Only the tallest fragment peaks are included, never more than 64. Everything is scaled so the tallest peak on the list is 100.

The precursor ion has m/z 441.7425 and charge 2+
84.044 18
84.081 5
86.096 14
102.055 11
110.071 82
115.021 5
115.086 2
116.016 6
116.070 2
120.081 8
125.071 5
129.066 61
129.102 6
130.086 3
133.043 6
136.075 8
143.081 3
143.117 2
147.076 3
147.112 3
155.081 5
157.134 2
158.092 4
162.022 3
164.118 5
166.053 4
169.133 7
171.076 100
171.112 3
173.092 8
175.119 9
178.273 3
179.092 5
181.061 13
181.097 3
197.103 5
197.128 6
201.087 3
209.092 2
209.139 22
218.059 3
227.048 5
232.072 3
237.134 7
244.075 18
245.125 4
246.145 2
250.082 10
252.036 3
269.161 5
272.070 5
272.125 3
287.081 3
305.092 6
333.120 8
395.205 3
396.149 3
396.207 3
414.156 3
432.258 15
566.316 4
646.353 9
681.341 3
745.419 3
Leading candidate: HVVDGISR
Conf.: probable
Other contenders: n/a
PTMs: none | Formula: C37H63N13O12 | Calculated monoisotopic mass: 881.4719 Da | Precursor mass error: -1.7 ppm | Cleavages seen: 4 of 7 | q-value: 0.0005 | Protein's organism: Homo sapiens | Neutral mass: 881.470 Da
Peak labels:
y1 175.12
y4 432.26
y6 646.35
y7 745.42
b2 237.13
y1-NH3 158.09
y2-NH3 245.13
a2 209.14
int VDG 272.13
L/I immonium 86.10
H immonium 110.07

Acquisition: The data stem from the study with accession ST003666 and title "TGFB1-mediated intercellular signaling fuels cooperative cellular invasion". organism=Homo sapiens. Recorded for this sample: material: conditioned medium; strain: follower subpopulation. Proteolysis was carried out with trypsin. The mass spectrometer used was Thermo Orbitrap Fusion Lumos Tribrid, with HCD as the fragmentation method.